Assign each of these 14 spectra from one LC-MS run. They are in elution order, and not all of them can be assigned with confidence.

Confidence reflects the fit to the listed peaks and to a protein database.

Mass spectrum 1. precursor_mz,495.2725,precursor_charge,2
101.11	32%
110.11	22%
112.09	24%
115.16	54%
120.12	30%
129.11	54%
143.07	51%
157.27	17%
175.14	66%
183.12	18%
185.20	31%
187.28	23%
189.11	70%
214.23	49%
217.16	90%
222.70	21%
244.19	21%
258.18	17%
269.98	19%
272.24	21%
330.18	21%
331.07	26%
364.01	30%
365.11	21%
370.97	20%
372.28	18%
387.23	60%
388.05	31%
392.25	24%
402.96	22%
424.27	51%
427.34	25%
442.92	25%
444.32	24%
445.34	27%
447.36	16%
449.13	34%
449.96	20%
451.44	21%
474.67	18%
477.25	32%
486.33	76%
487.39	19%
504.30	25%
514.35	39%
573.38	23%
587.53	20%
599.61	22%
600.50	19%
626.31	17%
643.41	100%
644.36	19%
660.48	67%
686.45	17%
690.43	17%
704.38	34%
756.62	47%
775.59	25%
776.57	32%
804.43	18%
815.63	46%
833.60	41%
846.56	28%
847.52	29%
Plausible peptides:
  SEISELRR (confidence 95%)
What each peak is: y1 175.14, a2 189.11, b2 217.16, b3 330.18, y2 or y5^2 331.07, y6^2 387.23, y3-NH3 427.34, y3 444.32, precursor-H2O^2 486.33, y4 573.38, y5 660.48, b7 815.63

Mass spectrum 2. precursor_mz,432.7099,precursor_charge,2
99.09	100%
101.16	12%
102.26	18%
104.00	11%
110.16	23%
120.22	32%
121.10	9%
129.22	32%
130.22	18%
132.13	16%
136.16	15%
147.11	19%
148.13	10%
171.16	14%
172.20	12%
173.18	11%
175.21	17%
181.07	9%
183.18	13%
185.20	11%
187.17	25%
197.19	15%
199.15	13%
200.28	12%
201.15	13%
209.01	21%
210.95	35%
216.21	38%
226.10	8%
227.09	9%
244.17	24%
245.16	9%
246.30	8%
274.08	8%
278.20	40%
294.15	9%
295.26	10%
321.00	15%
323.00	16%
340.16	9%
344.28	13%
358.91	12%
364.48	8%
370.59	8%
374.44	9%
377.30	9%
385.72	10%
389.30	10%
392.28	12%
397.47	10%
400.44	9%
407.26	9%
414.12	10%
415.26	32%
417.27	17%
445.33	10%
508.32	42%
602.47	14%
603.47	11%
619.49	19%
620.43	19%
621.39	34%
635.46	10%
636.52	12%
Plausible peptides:
  NELTEMK (confidence 90%)
What each peak is: y1-H2O 129.22, y1 147.11, a2 216.21, b2-H2O 226.10, b2-NH3 227.09, b2 244.17, y2 278.20, b3-NH3 340.16, y3 407.26, y4 508.32, y5 621.39

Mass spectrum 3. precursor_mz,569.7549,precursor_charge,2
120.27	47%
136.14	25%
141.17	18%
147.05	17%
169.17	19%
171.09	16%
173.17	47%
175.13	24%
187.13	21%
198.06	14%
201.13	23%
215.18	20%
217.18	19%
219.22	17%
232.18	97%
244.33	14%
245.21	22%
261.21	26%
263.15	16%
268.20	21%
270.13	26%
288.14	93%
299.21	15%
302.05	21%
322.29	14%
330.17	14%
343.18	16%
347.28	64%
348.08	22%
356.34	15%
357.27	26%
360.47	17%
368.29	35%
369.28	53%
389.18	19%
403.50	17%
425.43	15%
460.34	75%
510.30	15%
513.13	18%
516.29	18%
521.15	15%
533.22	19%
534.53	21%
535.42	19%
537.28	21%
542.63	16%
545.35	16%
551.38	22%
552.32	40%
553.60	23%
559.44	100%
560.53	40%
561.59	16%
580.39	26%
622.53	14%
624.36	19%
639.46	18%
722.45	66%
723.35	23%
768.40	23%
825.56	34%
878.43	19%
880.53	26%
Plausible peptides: not identified

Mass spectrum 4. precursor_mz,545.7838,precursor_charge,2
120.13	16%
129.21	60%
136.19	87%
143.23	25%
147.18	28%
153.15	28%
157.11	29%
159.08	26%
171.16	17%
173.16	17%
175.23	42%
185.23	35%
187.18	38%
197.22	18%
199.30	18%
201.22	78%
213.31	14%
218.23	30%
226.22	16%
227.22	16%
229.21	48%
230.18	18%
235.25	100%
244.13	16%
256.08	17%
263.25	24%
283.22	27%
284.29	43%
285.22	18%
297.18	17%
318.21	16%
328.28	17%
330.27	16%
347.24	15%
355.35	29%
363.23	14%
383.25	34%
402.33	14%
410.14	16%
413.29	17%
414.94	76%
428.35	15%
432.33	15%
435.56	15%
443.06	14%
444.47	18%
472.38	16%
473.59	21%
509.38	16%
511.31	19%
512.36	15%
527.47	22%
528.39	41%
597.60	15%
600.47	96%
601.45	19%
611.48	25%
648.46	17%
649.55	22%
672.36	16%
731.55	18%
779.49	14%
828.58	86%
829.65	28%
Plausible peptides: no peptide assigned

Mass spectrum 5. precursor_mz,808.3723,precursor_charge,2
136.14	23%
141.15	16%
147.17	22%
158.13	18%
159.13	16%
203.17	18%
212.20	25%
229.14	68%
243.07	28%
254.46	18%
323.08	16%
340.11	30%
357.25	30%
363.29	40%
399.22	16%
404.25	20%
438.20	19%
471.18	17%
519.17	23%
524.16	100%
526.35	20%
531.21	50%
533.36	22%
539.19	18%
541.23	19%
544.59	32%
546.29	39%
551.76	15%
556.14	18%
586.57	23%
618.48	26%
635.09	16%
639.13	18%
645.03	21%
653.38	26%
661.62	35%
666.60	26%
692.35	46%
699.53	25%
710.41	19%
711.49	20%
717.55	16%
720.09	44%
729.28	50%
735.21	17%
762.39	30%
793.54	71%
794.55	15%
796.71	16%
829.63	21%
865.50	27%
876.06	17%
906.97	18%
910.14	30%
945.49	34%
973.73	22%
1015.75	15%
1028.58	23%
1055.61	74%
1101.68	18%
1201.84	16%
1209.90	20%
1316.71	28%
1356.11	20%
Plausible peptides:
  NNAGGFVYTVSDESR (confidence 70%)
What each peak is: immonium Y 136.14, y1-NH3 158.13, b2-NH3 212.20, b2 229.14, b4-NH3 340.11, b4 357.25, a6 533.36, y6 692.35, y7 793.54, y7+i 794.55, y9 1055.61, y12 1316.71

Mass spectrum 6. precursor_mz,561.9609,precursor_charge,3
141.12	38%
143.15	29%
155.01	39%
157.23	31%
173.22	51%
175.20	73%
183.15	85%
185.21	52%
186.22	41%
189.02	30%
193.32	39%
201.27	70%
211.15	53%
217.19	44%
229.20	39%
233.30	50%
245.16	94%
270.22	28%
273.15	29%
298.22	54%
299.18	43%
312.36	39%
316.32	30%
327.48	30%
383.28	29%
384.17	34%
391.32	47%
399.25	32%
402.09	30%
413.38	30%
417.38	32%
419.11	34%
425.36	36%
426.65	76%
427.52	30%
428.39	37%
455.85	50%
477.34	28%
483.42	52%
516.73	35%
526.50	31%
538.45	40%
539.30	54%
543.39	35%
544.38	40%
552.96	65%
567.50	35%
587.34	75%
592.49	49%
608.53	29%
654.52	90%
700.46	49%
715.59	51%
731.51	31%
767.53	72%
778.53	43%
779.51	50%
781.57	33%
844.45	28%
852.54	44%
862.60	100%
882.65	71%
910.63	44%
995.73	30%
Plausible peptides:
  GGASEVTSLDISAHALR (confidence 99%)
Protein match: Ribosomal RNA large subunit methyltransferase DR_0049 (DR_0049, Q9RYA1)
Taxon: Deinococcus radiodurans
What each peak is: y1-H2O 157.23, y1 175.20, y2-H2O 270.22, b4 273.15, b9^2 or b5 402.09, y5 567.50, y11^2 592.49, y6 654.52, y7 767.53, y8 882.65, y9 995.73

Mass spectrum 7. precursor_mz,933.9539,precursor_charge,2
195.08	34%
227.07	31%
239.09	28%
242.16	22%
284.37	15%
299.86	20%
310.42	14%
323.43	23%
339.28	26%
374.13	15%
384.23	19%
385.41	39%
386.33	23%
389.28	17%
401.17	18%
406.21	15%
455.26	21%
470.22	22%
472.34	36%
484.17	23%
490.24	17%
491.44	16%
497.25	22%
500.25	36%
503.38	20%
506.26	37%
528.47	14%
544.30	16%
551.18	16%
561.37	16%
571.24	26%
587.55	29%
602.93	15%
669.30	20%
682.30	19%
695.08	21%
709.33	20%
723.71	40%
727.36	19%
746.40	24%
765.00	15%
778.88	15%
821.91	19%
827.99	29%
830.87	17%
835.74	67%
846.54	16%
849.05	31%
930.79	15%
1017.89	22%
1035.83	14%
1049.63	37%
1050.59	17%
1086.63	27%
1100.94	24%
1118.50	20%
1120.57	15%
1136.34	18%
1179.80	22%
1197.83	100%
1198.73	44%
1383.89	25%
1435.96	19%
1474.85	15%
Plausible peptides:
  VAPTDGEPGSEQQWPLR (confidence 55%)
What each peak is: y3 385.41, b5 484.17, y9^2 551.18, y15^2 849.05, y9 1100.94, y10-H2O 1179.80, y10 1197.83, y10+i 1198.73, y12 1383.89

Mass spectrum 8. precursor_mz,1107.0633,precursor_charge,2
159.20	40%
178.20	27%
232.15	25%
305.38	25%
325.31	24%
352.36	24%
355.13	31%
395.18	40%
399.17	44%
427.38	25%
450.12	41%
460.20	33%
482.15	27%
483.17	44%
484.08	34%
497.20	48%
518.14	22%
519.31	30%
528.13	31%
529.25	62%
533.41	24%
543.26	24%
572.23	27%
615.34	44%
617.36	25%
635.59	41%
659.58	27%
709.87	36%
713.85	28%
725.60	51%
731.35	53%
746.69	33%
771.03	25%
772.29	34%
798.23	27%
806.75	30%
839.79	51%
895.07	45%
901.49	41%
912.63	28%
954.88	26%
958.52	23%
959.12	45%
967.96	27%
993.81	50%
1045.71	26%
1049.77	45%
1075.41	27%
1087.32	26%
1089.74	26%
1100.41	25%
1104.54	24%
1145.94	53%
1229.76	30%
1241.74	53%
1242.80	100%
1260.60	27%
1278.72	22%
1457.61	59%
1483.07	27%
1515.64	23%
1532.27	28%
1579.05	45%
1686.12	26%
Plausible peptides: not identified

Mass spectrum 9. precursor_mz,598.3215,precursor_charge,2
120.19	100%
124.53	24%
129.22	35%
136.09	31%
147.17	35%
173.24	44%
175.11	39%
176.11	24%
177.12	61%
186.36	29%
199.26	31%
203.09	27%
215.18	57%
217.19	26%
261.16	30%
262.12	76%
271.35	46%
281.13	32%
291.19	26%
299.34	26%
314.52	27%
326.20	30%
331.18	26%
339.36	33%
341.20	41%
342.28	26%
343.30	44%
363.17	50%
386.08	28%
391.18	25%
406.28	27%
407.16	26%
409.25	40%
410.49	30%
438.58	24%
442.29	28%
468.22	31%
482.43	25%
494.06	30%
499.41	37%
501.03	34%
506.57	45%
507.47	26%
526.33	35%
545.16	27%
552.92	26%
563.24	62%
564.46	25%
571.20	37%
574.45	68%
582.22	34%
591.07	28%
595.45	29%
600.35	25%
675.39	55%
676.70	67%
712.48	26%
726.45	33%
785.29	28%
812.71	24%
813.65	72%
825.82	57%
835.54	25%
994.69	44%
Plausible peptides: unknown

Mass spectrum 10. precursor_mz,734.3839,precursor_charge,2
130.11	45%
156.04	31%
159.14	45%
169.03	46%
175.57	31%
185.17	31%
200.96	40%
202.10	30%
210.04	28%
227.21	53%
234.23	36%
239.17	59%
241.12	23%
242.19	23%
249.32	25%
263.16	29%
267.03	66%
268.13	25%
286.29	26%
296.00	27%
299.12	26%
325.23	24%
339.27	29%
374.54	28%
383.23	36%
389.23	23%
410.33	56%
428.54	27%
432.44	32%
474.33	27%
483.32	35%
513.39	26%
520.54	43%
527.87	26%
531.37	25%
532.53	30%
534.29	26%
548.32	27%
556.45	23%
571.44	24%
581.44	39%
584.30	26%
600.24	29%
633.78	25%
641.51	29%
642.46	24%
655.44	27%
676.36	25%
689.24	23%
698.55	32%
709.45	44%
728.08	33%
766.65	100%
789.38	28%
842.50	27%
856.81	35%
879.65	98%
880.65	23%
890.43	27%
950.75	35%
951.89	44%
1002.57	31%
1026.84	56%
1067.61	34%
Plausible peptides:
  EALQFLGQGTTFR (confidence 90%)
Protein match: Long-chain fatty acid--CoA ligase (DR_1692, Q9RTR4)
Taxon: Deinococcus radiodurans
What each peak is: a3 286.29, b5-H2O 571.44, y5 581.44, y6 709.45, y7 766.65, y8 879.65, y8+i 880.65, y9 1026.84

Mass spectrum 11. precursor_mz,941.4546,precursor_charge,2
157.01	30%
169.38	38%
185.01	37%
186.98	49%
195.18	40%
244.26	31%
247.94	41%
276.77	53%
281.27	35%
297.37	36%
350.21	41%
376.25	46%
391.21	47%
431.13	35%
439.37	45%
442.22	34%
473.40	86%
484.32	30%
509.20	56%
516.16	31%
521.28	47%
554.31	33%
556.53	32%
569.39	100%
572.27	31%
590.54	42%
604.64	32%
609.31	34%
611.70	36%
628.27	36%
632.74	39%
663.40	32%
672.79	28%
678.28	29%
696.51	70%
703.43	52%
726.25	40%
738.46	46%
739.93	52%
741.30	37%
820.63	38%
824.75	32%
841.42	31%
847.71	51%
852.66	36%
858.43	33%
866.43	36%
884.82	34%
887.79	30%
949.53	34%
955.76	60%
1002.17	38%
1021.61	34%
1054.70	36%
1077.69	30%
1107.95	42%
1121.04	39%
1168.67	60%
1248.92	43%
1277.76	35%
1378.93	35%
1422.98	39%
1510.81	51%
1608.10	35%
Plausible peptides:
  VTSMDIVEVNPILDT(+79.97)R (confidence 15%)
  VTS(+79.97)MDIVEVNPILDTR (confidence 10%)
  VT(+79.97)SMDIVEVNPILDTR (confidence 5%)
What each peak is for the leading candidate: y1-H2O 157.01, b5-H2O 516.16, y6-H3PO4 696.51, y14^2 841.42

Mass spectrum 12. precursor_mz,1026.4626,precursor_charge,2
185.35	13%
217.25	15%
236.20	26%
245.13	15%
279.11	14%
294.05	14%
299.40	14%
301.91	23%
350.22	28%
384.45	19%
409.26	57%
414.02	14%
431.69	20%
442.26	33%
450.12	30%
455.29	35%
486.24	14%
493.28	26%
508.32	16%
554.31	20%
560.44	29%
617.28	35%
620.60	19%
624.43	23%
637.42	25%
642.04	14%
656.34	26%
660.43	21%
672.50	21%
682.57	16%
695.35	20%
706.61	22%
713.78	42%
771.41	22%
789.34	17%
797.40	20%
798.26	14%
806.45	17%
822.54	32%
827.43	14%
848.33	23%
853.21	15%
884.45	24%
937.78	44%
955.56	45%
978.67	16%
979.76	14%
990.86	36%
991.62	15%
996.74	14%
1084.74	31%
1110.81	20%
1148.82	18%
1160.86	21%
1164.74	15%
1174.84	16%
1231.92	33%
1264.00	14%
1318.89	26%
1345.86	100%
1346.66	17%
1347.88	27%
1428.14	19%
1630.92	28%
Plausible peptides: unidentified

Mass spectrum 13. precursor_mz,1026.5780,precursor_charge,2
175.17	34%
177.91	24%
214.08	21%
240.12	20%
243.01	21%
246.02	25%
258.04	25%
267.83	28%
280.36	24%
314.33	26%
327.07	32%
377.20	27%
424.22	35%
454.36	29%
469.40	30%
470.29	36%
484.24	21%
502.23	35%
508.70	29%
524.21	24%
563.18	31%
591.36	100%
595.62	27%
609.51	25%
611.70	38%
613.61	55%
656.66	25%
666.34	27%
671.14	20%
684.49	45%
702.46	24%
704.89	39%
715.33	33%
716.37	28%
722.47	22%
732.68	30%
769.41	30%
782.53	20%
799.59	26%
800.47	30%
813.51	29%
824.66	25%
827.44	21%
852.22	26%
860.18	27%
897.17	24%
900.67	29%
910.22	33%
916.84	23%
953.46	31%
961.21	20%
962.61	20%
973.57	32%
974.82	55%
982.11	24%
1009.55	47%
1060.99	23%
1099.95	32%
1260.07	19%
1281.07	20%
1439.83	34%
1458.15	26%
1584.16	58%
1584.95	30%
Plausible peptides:
  AALNVPAQVAQGDILPLSFK (confidence 30%)
What each peak is: b5 469.40, y5 591.36, a7 609.51, y6 704.89, y7-H2O 799.59, y15 1584.16

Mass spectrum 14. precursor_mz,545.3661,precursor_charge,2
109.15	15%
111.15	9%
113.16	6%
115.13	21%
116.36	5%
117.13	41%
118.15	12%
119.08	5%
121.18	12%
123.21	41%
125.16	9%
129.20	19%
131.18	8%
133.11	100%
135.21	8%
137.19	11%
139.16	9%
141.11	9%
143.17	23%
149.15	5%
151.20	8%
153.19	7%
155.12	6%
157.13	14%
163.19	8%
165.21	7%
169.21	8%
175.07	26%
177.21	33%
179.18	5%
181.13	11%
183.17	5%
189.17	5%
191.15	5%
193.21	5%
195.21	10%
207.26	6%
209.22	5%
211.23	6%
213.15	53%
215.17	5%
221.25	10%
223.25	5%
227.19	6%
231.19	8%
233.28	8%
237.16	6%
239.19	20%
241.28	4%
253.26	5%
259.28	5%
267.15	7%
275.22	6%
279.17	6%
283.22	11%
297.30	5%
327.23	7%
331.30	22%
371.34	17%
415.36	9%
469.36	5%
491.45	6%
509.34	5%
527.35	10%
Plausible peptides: no confident match

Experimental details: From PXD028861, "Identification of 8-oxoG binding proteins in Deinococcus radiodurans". The biological material was derived from Deinococcus radiodurans R1 = ATCC 13939 = DSM 20539. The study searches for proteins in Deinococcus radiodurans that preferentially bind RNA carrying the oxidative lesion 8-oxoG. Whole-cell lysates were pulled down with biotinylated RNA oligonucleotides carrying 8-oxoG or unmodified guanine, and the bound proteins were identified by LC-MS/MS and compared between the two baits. Experimental condition: strain: R1 (ATCC 13939); material: whole-cell lysate; genotype: wild type; treatment: 8-oxoG-modified RNA bait; medium: TGY; time: harvested at OD600 0.8; extract: RNA affinity pull-down eluate. Digestion: trypsin. Note that fragmentation was by HCD. The fragment scans are low resolution (about ±0.5 m/z).